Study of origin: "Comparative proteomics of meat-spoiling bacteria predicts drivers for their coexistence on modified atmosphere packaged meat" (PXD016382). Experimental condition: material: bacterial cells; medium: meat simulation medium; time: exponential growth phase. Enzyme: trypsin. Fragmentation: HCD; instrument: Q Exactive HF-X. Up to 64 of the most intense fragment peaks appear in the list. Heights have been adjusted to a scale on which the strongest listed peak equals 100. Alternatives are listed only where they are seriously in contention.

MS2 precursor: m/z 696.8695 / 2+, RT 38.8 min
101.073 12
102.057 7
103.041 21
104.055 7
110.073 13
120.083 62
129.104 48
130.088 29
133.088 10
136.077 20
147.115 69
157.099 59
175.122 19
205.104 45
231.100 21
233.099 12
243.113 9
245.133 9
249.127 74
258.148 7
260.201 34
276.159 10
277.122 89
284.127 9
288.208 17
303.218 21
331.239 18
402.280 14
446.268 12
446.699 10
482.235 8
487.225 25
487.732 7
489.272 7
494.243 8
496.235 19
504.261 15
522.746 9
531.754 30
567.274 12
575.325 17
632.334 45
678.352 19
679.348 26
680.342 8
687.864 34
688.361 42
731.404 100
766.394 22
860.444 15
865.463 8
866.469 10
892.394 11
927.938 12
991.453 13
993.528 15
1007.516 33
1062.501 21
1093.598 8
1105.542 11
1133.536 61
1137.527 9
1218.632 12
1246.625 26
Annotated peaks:
- y1+, 147.115
- y2+, 260.201
- y3+, 331.239
- y4+, 402.280
- y10++, 575.325
- b7+, 892.394
- b7++, 446.699
- b8+, 991.453
- b8++, 496.235
- b9+, 1062.501
- b9++, 531.754
- b10+, 1133.536
- b10++, 567.274
- b11+, 1246.625
- y1-H2O+, 129.104
- y1-NH3+, 130.088
- b8-H2O++, 487.225
- b9-H2O++, 522.746
- a1+, 101.073
- a10+, 1105.542
- a11+, 1218.632
- parent-H2O++, 687.864
- parent-NH3++, 688.361
- internal SVA, 258.148
- imm. E, 102.057
- imm. F, 120.083
Suggested sequence: QDRFEESVAAIK, very high
Modifications: none | Molecular formula: C60H97N17O21 | Theoretical neutral mass: 1391.7045 Da | Mass error: +14.3 ppm | Matched intensity: 43% | Bonds covered: 6 of 11 | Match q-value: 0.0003 | Species: Carnobacterium divergens | Measured neutral mass: 1391.724 Da